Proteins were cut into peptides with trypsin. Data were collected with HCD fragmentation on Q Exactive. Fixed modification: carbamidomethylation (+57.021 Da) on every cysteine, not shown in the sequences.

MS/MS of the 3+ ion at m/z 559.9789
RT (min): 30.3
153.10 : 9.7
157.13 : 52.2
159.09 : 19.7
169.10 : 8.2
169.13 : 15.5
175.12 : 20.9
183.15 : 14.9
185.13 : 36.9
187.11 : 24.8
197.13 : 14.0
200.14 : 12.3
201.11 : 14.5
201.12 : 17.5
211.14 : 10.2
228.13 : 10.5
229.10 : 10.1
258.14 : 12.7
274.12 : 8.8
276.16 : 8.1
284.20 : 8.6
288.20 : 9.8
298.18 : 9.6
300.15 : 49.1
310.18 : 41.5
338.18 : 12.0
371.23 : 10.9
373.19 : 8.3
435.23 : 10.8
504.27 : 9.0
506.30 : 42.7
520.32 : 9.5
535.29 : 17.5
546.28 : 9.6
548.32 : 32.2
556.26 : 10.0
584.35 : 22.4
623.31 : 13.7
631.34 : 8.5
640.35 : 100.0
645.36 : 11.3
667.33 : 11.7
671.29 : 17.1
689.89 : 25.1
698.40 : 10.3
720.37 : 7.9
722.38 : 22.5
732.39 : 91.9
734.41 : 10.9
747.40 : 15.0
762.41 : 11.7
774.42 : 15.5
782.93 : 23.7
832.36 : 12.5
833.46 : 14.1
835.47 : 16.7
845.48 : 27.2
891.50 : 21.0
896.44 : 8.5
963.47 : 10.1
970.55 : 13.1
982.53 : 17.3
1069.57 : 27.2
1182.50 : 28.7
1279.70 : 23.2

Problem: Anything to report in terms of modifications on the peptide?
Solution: No.

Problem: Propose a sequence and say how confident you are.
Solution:
- IADVPLSHLPEPVYK, 99%

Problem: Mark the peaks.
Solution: a2 at 157.13 | int(VP-CO) at 169.13 | int(PL-CO) at 183.15 | b2 at 185.13 | int(VP) at 197.13 | int(LS) at 201.12 | int(PL) at 211.14 | int(PLS) at 298.18 | b3 at 300.15 | y2 at 310.18 | int(LSH) at 338.18 | int(PLSH) at 435.23 | y4 at 506.30 | y9++ at 535.29 | int(PLSHL) at 548.32 | y11++ at 640.35 | y12++ at 689.89 | y6 at 732.39 | y13++ at 747.40 | y14++ at 782.93 | y7 at 845.48 | y8 at 982.53 | y9 at 1069.57 | y11 at 1279.70

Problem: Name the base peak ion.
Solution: m/z 640.35 represents y11++, namely the last 11 residues (PLSHLPEPVYK), charge 2+.

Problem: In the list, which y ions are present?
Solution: y2, y4, y6, y7, y8, y9, y11, y12, y13 and y14.

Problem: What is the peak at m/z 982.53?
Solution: Ion: y8. m/z: 982.53. Corresponds to the last 8 residues (HLPEPVYK), charge 1+.